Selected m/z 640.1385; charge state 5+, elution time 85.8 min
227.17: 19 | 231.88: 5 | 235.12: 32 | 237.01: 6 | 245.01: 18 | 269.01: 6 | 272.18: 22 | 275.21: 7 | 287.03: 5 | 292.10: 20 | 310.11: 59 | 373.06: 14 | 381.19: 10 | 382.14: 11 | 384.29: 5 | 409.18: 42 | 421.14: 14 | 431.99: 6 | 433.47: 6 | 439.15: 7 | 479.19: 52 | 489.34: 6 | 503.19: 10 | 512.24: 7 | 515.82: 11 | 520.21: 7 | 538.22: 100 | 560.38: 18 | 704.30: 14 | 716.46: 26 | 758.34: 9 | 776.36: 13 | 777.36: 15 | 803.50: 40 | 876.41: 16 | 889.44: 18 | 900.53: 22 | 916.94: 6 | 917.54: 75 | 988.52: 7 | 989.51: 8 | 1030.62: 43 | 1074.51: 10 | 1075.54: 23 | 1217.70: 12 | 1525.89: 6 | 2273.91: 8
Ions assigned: 275.21 y2 | 489.34 y4 | 560.38 y5 | 716.46 y7 | 803.50 y8 | 917.54 y9 | 1030.62 y10 | 515.82 y10^2 | 310.11 b3 | 409.18 b4 | 538.22 b5 | 272.18 y5-NH3^2 | 900.53 y9-NH3 | 292.10 b3-H2O | 520.21 b5-H2O | 704.30 b7-H2O | 1074.51 b11-H2O | 381.19 a4 | 227.17 int. LL | 235.12 int. PH | 382.14 int. HED | 479.19 int. PHED
Best candidate: GHDVEPSASLVPHEDPSLLWINSGVATLKK
Reliability: highly likely, 90%
Modifications: none | Theoretical neutral mass: 3195.6564 Da | Mass error: -0.1 ppm | Bond coverage: 10 of 29 | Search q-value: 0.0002 | Protein: Alanine--tRNA ligase (alaS, A0A0B6ATM3) | Residues: 21-50 | Observed mass: 3195.656 Da | Stretches of unproven order: G1-D3, P6-W20, G24-V25, T27-L28

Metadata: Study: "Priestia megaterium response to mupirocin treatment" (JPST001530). Species sampled: Priestia megaterium NBRC 15308 = ATCC 14581. Recorded for this sample: strain: NBRC 15308 (ATCC 14581). Cleaved with trypsin. MS/MS acquired on Q Exactive.